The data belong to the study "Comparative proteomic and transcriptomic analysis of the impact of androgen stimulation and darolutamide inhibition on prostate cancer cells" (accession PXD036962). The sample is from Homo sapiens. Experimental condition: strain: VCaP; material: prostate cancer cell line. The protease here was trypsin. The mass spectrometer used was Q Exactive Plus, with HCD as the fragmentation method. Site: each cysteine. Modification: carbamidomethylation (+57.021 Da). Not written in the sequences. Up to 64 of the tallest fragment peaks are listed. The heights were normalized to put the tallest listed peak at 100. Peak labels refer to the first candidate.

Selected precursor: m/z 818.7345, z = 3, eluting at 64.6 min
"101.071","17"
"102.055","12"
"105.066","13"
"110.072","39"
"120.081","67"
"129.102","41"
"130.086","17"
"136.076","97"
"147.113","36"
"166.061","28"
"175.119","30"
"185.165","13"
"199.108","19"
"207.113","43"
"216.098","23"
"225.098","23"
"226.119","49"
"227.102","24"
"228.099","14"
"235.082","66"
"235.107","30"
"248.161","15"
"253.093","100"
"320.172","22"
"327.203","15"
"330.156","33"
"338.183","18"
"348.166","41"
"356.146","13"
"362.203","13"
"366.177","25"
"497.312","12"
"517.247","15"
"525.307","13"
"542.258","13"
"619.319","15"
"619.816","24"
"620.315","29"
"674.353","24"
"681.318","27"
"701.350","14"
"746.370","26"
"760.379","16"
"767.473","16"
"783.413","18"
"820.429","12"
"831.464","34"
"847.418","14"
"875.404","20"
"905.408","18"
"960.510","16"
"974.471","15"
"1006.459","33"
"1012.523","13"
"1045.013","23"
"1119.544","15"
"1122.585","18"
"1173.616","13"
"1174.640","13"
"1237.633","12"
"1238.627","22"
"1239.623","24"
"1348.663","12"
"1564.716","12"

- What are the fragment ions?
  y1 +K (147.113); y2 +T (248.161); y3 +N (362.203); y6 +GFD (681.318); y8 +SH (905.408); y9 +T (1006.459); y10 +I (1119.544); y14 (1564.716); y20++ (1045.013); b1 +[Formyl]-H (166.061); b2 +S (253.093); b3 +L (366.177); y1-H2O (129.102); y1-NH3 (130.086); b2-H2O (235.082); b3-H2O (348.166); a2 (225.098); a3 (338.183); internal-PSGLGL (525.307); imm(Q) (101.071); imm(E) (102.055); imm(H) (110.072); imm(F) (120.081)

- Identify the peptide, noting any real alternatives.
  {"[Formyl]-HSLPSGLGLSETQITSHGFDNTK": "probable"}